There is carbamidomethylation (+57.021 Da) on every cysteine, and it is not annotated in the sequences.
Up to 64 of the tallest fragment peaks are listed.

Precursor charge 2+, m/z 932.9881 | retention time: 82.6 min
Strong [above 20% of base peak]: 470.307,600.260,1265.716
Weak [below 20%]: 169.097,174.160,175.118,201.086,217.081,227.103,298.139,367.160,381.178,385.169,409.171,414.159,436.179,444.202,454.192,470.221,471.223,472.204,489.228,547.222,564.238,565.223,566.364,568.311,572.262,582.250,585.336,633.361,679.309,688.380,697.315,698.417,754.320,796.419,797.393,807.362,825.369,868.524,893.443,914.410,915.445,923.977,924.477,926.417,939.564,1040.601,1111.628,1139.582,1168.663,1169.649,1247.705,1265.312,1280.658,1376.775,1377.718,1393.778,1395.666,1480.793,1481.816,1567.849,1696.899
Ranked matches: {"PAESSQPGATAGLLDPVVR": "secure, 99%"}
Chemical formula: C80H133N23O28
Precursor error: -4.0 ppm
Share of listed intensity explained: 85%
Bonds covered: 14 of 18
Precursor neutral mass: 1863.962 Da
Fragment annotation: 1265.716 is y13; 470.307 is y4; 600.260 is b6; 298.139 is b3; 582.250 is b6-18; 1040.601 is y10; 385.169 is b4; 868.524 is y8; 1395.666 is b15; 1168.663 is y12; 939.564 is y9; 924.477 is precursor-17^2; 1480.793 is y15; 633.361 is y13^2; 169.097 is b2; 1393.778 is y14; 1567.849 is y16; 175.118 is y1; 454.192 is b5-18; 585.336 is y5; 472.204 is b5; 923.977 is precursor-18^2; 698.417 is y6; 825.369 is b9; 1111.628 is y11; 367.160 is b4-18; 1247.705 is y13-18; 1280.658 is b14; 572.262 is a6; 926.417 is b10; 697.315 is b7; 1696.899 is y17; 688.380 is y14-18^2; 201.086 is int. AE; 568.311 is y5-17; 217.081 is int. ES; 807.362 is b9-18; 679.309 is b7-18

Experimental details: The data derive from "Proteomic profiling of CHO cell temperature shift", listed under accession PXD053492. The material is from Cricetulus griseus. Sample details: strain: CHO-K1 (monoclonal antibody producing); material: cells; medium: SFM-II; treatment: temperature shift to 31 °C. Proteolysis was carried out with trypsin. The instrument in this experiment was Orbitrap Eclipse; ions were fragmented by HCD.